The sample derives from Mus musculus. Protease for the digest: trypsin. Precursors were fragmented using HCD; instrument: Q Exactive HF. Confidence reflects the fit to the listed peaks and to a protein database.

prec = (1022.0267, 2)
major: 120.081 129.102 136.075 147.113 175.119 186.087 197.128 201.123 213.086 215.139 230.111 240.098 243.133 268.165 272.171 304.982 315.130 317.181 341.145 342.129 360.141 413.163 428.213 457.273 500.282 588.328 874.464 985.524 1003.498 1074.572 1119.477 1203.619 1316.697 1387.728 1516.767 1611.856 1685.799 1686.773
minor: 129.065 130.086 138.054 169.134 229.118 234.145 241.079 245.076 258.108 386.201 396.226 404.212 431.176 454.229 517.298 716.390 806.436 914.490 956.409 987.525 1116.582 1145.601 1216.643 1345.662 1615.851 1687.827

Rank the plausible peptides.
LEGQVEALSLEASQALQEK - near certain, 99%

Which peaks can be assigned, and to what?
147.113  y1 +K
404.212  y3 +QE
517.298  y4 +L
588.328  y5 +A
716.390  y6 +Q
874.464  y8 +AS
1003.498  y9 +E
1116.582  y10 +L
1203.619  y11 +S
1316.697  y12 +L
1387.728  y13 +A
1516.767  y14 +E
1615.851  y15 +V
243.133  b2 +LE
428.213  b4 +GQ
129.102  y1-H2O
130.086  y1-NH3
386.201  y3-H2O
215.139  a2
315.130  internal EGQ